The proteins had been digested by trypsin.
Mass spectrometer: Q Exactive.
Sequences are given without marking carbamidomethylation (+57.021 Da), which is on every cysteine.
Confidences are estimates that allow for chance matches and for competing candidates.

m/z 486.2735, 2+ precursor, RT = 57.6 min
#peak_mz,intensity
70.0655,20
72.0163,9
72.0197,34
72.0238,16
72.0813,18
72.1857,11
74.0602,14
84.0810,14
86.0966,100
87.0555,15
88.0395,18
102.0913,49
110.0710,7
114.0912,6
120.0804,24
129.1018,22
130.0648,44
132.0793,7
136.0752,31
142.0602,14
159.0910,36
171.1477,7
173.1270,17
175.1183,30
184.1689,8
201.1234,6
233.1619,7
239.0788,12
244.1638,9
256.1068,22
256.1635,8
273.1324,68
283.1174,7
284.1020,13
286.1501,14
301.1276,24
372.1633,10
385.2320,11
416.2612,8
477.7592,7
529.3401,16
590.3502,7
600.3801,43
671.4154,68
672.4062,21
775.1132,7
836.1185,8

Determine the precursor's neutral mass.
970.532 Da, obtained as 2 × (m/z − 1.00728).

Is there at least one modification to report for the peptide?
Modifications to report: none.

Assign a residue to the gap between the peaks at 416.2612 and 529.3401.
The residue mass of leucine or isoleucine (L/I) is 113.0841, which matches the gap of 113.0789.

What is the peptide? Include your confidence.
NWAALIQR
Assignment confidence: 0.99

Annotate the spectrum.
86.0966 L/I immonium; 671.4154 y6; 273.1324 a2; 600.3801 y5; 159.0910 W immonium; 175.1183 y1; 301.1276 b2; 529.3401 y4; 87.0555 a1; 286.1501 y2-NH3; 284.1020 b2-NH3; 372.1633 b3; 416.2612 y3; 256.1635 internal AAL; 477.7592 p-NH3++; 283.1174 b2-H2O

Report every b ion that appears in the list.
b2 and b3.

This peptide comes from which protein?
Phosphoenolpyruvate synthase (ppsA, A0A0K2G7D9), residues 723 to 730.

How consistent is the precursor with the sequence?
The theoretical value, m/z 486.2747, yields a relative error of -2.5 ppm.

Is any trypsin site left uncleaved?
The peptide contains none.